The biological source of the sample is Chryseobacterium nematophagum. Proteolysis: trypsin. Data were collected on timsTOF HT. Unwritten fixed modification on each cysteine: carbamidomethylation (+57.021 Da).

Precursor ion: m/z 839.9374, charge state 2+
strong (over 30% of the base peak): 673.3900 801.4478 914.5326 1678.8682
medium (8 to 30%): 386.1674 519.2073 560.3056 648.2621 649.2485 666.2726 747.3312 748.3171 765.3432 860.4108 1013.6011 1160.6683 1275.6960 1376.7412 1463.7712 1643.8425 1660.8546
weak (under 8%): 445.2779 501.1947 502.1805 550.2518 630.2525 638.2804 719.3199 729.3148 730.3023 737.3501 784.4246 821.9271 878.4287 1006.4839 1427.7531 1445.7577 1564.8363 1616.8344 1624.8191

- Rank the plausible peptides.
  NTSTDFVIQLDNAIK (very high, 99%)

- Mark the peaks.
  386.1674 (b4-H2O) | 445.2779 (y4) | 501.1947 (b5-H2O) | 502.1805 (b5-NH3) | 519.2073 (b5) | 560.3056 (y5) | 638.2804 (a6) | 648.2621 (b6-H2O) | 649.2485 (b6-NH3) | 666.2726 (b6) | 673.3900 (y6) | 737.3501 (a7) | 747.3312 (b7-H2O) | 748.3171 (b7-NH3) | 765.3432 (b7) | 784.4246 (y7-NH3) | 801.4478 (y7) | 860.4108 (b8-H2O) | 878.4287 (b8) | 914.5326 (y8) | 1006.4839 (b9) | 1013.6011 (y9) | 1160.6683 (y10) | 1275.6960 (y11) | 1376.7412 (y12) | 1445.7577 (y13-H2O) | 1463.7712 (y13) | 1564.8363 (y14) | 1678.8682 (p)

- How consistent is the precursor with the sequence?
  By calculation the m/z is 839.9360, which means an error of +1.7 ppm.

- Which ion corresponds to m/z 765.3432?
  It is b7 at m/z 765.3432: the first 7 residues (NTSTDFV), charge 1+.